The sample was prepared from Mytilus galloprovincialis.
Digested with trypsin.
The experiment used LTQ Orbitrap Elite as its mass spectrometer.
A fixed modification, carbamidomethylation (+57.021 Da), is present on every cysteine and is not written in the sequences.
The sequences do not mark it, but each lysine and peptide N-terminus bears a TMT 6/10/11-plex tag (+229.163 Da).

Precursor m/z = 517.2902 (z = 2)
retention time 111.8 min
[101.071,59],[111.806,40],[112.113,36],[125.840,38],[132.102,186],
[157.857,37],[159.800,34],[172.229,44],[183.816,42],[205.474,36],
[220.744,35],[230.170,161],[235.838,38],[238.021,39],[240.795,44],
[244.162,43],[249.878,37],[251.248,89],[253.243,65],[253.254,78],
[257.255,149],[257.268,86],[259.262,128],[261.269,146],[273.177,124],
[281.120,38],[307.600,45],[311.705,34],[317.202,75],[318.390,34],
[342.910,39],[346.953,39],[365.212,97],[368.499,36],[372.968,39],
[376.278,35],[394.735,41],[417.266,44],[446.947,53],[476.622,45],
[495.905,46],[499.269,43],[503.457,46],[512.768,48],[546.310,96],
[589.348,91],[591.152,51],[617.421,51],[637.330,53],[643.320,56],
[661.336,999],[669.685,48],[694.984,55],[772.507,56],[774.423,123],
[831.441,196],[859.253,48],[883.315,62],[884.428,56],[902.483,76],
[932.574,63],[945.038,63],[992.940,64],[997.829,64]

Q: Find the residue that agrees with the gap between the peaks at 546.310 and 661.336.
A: That is a gap of 115.026, so it matches aspartate (D) (residue mass 115.027).

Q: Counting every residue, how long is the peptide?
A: It contains 8 residues.

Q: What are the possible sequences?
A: SQTDLGAL, probability 0.99

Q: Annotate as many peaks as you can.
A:
| m/z | ion |
|---|---|
| 101.071 | imm. Q |
| 132.102 | y1 |
| 230.170 | whole tag |
| 317.202 | b1 |
| 417.266 | a2 |
| 546.310 | b3 |
| 643.320 | b4-18 |
| 661.336 | b4 |
| 774.423 | b5 |
| 831.441 | b6 |
| 902.483 | b7 |